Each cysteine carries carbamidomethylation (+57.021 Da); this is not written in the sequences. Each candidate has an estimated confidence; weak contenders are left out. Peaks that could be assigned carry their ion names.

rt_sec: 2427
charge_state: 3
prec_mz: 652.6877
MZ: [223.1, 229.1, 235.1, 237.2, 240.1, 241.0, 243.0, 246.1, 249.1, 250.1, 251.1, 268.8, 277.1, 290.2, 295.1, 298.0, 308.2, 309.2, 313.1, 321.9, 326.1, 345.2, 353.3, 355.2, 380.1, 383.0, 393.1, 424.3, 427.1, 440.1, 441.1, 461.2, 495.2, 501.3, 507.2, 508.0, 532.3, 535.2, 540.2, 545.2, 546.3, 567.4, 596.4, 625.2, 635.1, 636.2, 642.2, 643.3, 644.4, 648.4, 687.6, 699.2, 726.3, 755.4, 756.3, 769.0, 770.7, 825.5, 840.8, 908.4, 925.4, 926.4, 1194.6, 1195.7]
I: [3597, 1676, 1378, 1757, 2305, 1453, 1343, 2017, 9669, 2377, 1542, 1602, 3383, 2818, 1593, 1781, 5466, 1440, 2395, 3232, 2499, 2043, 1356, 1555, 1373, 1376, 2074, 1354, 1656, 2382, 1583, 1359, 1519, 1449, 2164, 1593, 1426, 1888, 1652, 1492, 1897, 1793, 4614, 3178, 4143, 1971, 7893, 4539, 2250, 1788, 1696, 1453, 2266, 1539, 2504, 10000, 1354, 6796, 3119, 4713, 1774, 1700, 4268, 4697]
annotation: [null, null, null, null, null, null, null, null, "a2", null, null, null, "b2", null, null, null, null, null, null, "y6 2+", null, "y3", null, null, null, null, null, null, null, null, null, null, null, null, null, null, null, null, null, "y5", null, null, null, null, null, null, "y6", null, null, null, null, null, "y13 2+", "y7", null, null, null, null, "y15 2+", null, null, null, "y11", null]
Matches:
#1 IYIDEKPVQDIPAEGLR - secure, 99%
Modifications: none; Molecular formula: C88H142N22O28; Precursor error: +2.5 ppm; Protein: Uncharacterized ABC transporter ATP-binding protein YfiB (yfiB, P54718); Residues: 388-404; Neutral mass: 1955.041 Da; Order taken from the database: I1-Y2, I3-D4, E5-K6, P7-D10, A13-E14, G15-R17

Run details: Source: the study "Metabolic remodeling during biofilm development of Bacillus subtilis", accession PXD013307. The sample was taken from Bacillus subtilis subsp. subtilis NCIB 3610 = ATCC 6051 = DSM 10. Sample details: strain: NCIB 3610; material: pellicle biofilm cells; time: 32 h. Protease: trypsin. Precursor fragmentation: HCD. The fragment scans are low resolution (about ±0.5 m/z).